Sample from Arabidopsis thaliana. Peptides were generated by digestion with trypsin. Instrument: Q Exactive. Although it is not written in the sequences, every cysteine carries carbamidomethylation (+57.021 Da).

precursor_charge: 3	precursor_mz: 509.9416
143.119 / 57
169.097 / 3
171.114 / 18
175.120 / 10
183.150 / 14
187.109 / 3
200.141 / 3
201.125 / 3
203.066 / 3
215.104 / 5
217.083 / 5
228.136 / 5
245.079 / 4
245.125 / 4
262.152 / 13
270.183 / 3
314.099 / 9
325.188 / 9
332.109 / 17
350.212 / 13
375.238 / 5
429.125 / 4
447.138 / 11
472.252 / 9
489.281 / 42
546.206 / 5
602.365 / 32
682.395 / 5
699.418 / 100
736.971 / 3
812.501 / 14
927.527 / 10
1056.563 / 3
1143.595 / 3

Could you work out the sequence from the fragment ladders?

Charge 3+ and m/z 509.9416 put the neutral mass of the precursor at 1526.803 Da.

Reading the y ions from the C-terminus, with water plus a proton (19.018) as the start:
y1 175.120: +156.102 = R
y2 262.152: +87.032 = S
y3 375.238: +113.086 = L/I
y4 489.281: +114.043 = N
y5 602.365: +113.084 = L/I
y6 699.418: +97.053 = P
y7 812.501: +113.083 = L/I
y8 927.527: +115.026 = D
y9 1056.563: +129.036 = E
y10 1143.595: +87.032 = S
From the final y ion to the full peptide (MH+): 384.22 = a gap that this step does not resolve

b-ion ladder, read starting at the N-terminus, from a single proton (1.007):
b2 171.114: +170.107 = a gap, perhaps A + V, or G + L/I
b3 270.183: +99.069 = V

From b 270.183, y 1143.595 and the neutral mass: 115.04 = D

These steps get as far as (170.107 Da)VDSEDLPLNLSR, leaving the gaps open. Read L as L or I.

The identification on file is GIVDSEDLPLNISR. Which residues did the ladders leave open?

GI accounts for the 170.107 gap (calc. 170.106).
Whole peptide: calculated 1526.794 Da, measured 1526.803.

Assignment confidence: 0.99
Annotation:
  699.418 y6
  143.119 a2
  489.281 y4
  602.365 y5
  171.114 b2
  332.109 int(DSE)
  812.501 y7
  350.212 y6 2+
  262.152 y2
  447.138 int(DSED)
  175.120 y1
  927.527 y8
  314.099 int(DSE-H2O)
  325.188 int(PLN)
  472.252 y4-NH3
  375.238 y3
  228.136 int(LN)
  217.083 int(SE)
  215.104 int(VD)
  682.395 y6-NH3
  245.125 y2-NH3
  245.079 int(ED)
  1143.595 y10
  187.109 int(VD-CO)
  203.066 int(DS)
  270.183 b3
  201.125 int(IS)
  1056.563 y9
  200.141 int(LN-CO)